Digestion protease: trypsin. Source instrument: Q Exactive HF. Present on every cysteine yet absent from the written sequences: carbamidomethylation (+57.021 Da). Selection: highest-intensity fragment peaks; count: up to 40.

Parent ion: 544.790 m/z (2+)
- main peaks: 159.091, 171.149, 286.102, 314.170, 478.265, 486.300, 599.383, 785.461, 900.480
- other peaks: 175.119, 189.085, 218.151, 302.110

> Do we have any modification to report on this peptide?
No, none.

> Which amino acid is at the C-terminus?
Arginine [R].

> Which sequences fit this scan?
TSDWLPLTR [very high]

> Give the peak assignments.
[(175.119, "y(1)"), (486.300, "y(4)"), (599.383, "y(5)"), (785.461, "y(6)"), (900.480, "y(7)"), (189.085, "b(2)"), (286.102, "b(3)-H2O"), (302.110, "internal DW"), (159.091, "imm. W")]

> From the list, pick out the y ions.
y1, y4, y5, y6 and y7.

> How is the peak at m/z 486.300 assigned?
It is y(4) at m/z 486.300: the last 4 residues (PLTR), charge 1+.